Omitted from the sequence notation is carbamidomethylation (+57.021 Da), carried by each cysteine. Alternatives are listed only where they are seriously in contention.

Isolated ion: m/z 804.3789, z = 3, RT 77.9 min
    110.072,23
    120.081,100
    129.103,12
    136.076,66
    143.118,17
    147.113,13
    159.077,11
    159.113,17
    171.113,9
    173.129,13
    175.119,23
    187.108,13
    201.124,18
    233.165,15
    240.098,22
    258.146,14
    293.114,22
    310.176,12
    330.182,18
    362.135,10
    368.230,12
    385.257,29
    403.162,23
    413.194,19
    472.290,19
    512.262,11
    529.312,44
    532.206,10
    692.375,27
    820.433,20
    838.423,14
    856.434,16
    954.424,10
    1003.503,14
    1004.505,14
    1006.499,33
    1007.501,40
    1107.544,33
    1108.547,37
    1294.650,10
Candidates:
- (-17.03)-QQYESVAAK(+114.04)NLQEAEEWYK [fairly high]
Mods: cyclisation to pyroglutamate on the N-terminus and a diglycine remnant of ubiquitin on K9 | Calculated monoisotopic mass: 2410.1077 Da | Intensity explained: 23% | From protein: Vimentin (VIM, P08670) | Location: 274-292
Identified fragments: 129.10 -> y1-H2O+ | 136.08 -> Imm-Y | 147.11 -> y1+ | 240.10 -> b2+ | 258.15 -> internal SVA | 310.18 -> y2+ | 403.16 -> b3+ | 413.19 -> y6++ | 532.21 -> b4+ | 954.42 -> y7+
Likely co-fragmented peptide: FQHVGTSVFLSVTGEQYGSPIR [z=3] - 175.12 -> y1+ | 385.26 -> y3+ | 472.29 -> y4+ | 512.26 -> b4+ | 529.31 -> y5+ | 692.38 -> y6+ | 820.43 -> y7+ | 856.43 -> b8+ | 1003.50 -> b9+ | 1006.50 -> y9+ | 1107.54 -> y10+

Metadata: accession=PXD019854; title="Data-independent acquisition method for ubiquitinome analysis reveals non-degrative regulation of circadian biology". Taxon: Homo sapiens. Recorded for this sample: strain: U2OS; material: cells; treatment: MG132 (proteasome inhibitor); dose: 10 µM; time: 4 h; medium: DMEM with 10% fetal bovine serum; extract: diGly (K-ε-GG) antibody enrichment; fraction: pool P1. Peptides were generated by digestion with trypsin. For these measurements the instrument was Q Exactive and fragmentation was done by HCD.